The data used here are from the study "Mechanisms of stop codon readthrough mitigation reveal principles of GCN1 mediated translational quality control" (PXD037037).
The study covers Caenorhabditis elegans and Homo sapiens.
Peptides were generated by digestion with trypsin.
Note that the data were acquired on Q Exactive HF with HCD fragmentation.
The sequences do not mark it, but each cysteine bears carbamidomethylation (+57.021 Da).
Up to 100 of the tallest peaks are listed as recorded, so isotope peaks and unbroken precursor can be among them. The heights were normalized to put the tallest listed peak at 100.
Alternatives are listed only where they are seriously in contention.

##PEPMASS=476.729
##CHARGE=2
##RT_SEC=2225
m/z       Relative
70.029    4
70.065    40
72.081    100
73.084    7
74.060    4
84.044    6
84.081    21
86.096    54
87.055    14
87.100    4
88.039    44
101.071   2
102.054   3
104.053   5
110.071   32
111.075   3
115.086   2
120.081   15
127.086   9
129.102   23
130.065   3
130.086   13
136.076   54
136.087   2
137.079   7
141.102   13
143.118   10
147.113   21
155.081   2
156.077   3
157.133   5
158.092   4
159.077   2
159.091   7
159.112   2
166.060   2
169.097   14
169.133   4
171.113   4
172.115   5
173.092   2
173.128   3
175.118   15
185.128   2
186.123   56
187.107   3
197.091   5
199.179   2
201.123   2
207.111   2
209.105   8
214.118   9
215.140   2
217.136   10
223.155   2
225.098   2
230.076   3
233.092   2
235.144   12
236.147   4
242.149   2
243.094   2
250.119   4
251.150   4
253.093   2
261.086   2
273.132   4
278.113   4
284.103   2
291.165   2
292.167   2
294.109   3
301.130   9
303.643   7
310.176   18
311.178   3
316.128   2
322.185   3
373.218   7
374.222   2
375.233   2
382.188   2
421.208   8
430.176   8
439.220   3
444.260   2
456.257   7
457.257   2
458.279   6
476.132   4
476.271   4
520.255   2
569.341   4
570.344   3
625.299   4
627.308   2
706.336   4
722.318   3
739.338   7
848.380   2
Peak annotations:
147.113: y1
310.176: y2
439.220: y3
625.299: y4
739.338: y5
214.118: b2
129.102: y1-H2O
130.086: y1-NH3
292.167: y2-H2O
421.208: y3-H2O
722.318: y5-NH3
197.091: b2-NH3
87.055: a1
186.123: a2
72.081: immonium V
84.044: immonium E-H2O
84.081: immonium K-NH3
102.054: immonium E
136.076: immonium Y
159.091: immonium W
73.084: immonium V+i
137.079: immonium Y+i
311.178: y2+i
Leading candidate: NVNWEYK
Confidence: 0.98
Monoisotopic mass: 951.4450 Da
Matched intensity: 45%
Bonds covered: 5 of 6
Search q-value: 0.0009
Protein match: Peptidylprolyl isomerase domain and WD repeat-containing protein 1 (PPWD1, Q96BP3)
Location: 262-268
Taxon: Homo sapiens